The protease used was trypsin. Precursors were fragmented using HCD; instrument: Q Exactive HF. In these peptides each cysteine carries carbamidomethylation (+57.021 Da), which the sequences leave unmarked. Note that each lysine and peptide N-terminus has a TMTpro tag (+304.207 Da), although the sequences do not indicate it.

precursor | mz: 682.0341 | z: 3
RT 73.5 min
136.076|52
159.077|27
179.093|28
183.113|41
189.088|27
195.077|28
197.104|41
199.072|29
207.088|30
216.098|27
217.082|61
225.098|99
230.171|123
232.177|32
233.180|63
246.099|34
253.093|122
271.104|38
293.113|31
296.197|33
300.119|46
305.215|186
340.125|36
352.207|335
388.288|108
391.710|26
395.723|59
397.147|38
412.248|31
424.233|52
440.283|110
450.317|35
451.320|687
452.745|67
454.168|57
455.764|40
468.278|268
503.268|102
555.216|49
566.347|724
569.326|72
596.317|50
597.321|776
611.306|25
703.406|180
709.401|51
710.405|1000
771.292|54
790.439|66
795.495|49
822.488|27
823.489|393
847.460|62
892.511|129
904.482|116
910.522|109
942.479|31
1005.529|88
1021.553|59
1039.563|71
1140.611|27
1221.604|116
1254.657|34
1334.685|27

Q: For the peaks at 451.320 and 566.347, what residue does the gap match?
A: Subtraction gives 115.027, which matches the residue mass of aspartate (D) (115.027).

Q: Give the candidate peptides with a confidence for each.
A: YELISETGGSHDK
How sure: 99%

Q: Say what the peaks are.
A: 710.405 b3; 597.321 b2; 566.347 y2; 451.320 y1; 823.489 b4; 352.207 y3²⁺; 468.278 b1; 305.215 intact tag; 703.406 y3; 892.511 b5-H2O; 253.093 HD internal; 1221.604 y9; 904.482 y6; 440.283 a1; 910.522 b5; 503.268 y7²⁺; 225.098 SH internal; 1005.529 y7; 569.326 a2; 1039.563 b6; 452.745 y6²⁺; 790.439 y4; 847.460 y5; 217.082 SE internal; 395.723 y4²⁺; 1021.553 b6-H2O; 136.076 Imm-Y; 424.233 y5²⁺; 795.495 a4; 197.104 SH-CO internal; 397.147 GSHD internal; 340.125 SHD internal; 1254.657 b9; 207.088 SH-H2O internal; 199.072 SE-H2O internal; 1140.611 b7; 1334.685 y10; 216.098 TGG internal; 189.088 SE-CO internal; 159.077 TG internal; 611.306 y9²⁺

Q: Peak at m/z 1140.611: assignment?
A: Ion: b7. m/z: 1140.611. Corresponds to the first 7 residues (YELISET), charge 1+.

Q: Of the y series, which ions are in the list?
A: y1, y2, y3, y4, y5, y6, y7, y9 and y10.

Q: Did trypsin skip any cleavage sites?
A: None were missed.